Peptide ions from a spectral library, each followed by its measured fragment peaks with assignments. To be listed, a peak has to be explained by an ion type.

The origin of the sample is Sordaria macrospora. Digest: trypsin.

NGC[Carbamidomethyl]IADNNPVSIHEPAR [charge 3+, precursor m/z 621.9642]
133.043 22 Imm-C(cam)
144.076 4 a2
172.071 16 b2
175.119 9 y1
218.059 6 internal GC[Carbamidomethyl]
229.094 5 internal NN
230.077 5 internal DN
315.075 18 b3-NH3
332.101 45 b3
343.208 43 y3
344.118 4 internal DNN
415.155 7 internal ADNN
472.250 20 y4
609.310 50 y5
617.315 3 y11++
674.829 4 y12++
701.838 4 y13-NH3++
710.353 10 y13++
722.392 22 y6
809.425 72 y7
908.492 17 y8
987.529 3 y9-H2O
1005.545 100 y9
1119.577 15 y10
Conf.: very strong, 99%

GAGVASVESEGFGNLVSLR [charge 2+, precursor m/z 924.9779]
129.065 3 b2
175.119 17 y1
186.087 15 b3
187.108 3 internal SV
228.134 5 internal NL
257.161 36 a4
285.155 21 b4
288.203 7 y2
328.197 31 a5
356.192 13 b5
375.234 42 y3
415.229 6 a6
425.211 18 b6-H2O
443.221 10 b6
474.305 16 y4
514.296 6 a7
524.285 13 b7-H2O
542.292 3 b7
587.388 9 y5
653.323 8 b8-H2O
701.428 8 y6
758.453 38 y7
905.521 18 y8
962.543 77 y9
1091.587 29 y10
1178.615 78 y11
1289.639 5 y12-H2O
1290.644 26 y12-NH3
1307.657 99 y12
1308.660 100 y12 isotope
1406.723 27 y13
1407.726 38 y13 isotope
1547.774 6 y15-NH3
1564.791 23 y15
Conf.: very strong, 99%

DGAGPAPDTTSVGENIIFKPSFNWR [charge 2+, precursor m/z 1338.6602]
213.087 1 internal PD
226.119 3 internal AGP
301.115 1 b4
314.137 1 internal PDT
361.198 1 y2
415.182 2 internal PDTT
451.197 4 b6-H2O
469.204 4 b6
475.243 3 y3
583.271 2 internal PAPDTT
601.282 1 internal PDTTSV
622.300 1 y4
709.339 4 y5
789.370 3 y6-NH3
806.394 100 y6
865.370 2 b10-H2O
883.379 2 b10
934.492 29 y7
1051.477 5 b12-H2O
1069.468 2 b12
1081.556 31 y8
1104.548 1 y19++
1194.646 19 y9
1307.735 2 y10
1421.771 10 y11
1465.642 1 b16-NH3
1482.672 3 b16
1483.665 3 b16 isotope
1607.829 14 y13
1608.843 21 y13 isotope
1706.890 6 y14
1793.940 5 y15
1870.918 1 b19
1894.968 4 y16
1996.034 8 y17
2208.105 19 y19
Conf.: very strong, 99%

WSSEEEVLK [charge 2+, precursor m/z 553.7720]
84.045 12 Imm-E-H2O
84.081 24 Imm-K-NH3
86.097 75 Imm-L/I
102.055 23 Imm-E
129.102 45 y1-H2O
130.086 26 y1-NH3
147.113 58 y1
246.123 17 a2
260.196 42 y2
274.118 18 b2
359.265 24 y3
475.165 18 internal SEEE
488.308 20 y4
617.352 28 y5
728.378 10 y6-H2O
746.394 26 y6
833.424 96 y7
902.443 10 y8-H2O
920.455 100 y8
Conf.: very strong, 99%

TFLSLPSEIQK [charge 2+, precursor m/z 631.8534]
101.070 4 Imm-Q
120.081 11 Imm-F
129.102 9 y1-H2O
130.086 2 y1-NH3
147.113 6 y1
173.128 2 internal LS-CO
201.123 8 internal LS
221.128 100 a2
233.165 3 internal FL-CO
242.149 1 internal IQ
249.123 61 b2
257.160 5 y2-H2O
258.146 7 y2-NH3
261.160 2 internal FL
275.171 10 y2
296.123 3 internal PSE-H2O
314.134 9 internal PSE
344.194 1 b3-H2O
351.195 2 y6++
362.206 7 b3
388.255 8 y3
399.224 3 y7-NH3++
427.217 12 internal LPSE
431.228 17 b4-H2O
449.239 5 b4
499.292 1 y4-H2O
517.296 5 y4
544.313 2 b5-H2O
555.277 11 internal PSEIQ
604.328 4 y5
683.375 5 y6-H2O
684.357 3 y6-NH3
701.382 95 y6
814.467 14 y7
901.496 47 y8
1014.579 32 y9
Conf.: very strong, 99%